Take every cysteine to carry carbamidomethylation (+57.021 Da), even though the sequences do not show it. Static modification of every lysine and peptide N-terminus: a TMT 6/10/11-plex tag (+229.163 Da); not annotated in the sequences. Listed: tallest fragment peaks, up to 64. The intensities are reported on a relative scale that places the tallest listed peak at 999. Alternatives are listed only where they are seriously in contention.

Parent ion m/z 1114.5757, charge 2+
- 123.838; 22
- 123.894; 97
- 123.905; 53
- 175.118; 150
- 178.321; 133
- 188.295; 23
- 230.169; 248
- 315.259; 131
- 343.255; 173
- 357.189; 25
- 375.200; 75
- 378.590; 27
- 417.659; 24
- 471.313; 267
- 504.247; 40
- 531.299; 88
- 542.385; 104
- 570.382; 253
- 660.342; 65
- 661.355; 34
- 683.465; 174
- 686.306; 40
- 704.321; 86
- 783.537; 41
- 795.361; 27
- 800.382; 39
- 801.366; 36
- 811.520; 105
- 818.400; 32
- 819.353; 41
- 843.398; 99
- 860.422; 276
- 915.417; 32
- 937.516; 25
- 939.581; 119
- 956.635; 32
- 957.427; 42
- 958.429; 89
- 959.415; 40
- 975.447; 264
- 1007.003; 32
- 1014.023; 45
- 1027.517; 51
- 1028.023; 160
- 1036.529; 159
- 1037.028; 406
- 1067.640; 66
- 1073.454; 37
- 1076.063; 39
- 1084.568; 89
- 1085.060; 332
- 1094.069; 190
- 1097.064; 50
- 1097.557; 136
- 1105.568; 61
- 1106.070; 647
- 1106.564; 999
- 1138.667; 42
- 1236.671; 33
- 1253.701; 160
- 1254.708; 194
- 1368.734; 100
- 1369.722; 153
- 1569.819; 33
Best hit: IQVLQQQADDAEERAER, probability 99%
Modifications: only the fixed ones
Chemical formula: C89[13C]4H155N28[15N]O34
Precursor error: -1.2 ppm
Share of listed intensity explained: 65%
Backbone bonds with an ion: 14 of 16
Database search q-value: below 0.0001
Neutral mass: 2227.137 Da
Matched peaks: y1 at 175.118, cleaved tag at 230.169, a1 at 315.259, b1 at 343.255, y3-18 at 357.189, y3 at 375.200, b2 at 471.313, y4 at 531.299, a3 at 542.385, b3 at 570.382, y5 at 660.342, b4 at 683.465, b5 at 811.520, y7-17 at 843.398, y7 at 860.422, b6 at 939.581, y8-18 at 957.427, y8-17 at 958.429, y8 at 975.447, b16^2 at 1027.517, b7 at 1067.640, y9-17 at 1073.454, parent-18^2 at 1105.568, parent-17^2 at 1106.070, parent-17^2 13C at 1106.564, b8 at 1138.667, b9-17 at 1236.671, b9 at 1253.701, b9 13C at 1254.708, b10 at 1368.734

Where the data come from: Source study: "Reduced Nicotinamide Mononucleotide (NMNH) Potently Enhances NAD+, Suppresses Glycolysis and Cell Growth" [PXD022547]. Biological source: Homo sapiens. The sample: material: cultured cells. The proteins had been digested by trypsin. Instrument and fragmentation method: Orbitrap Fusion Lumos, HCD.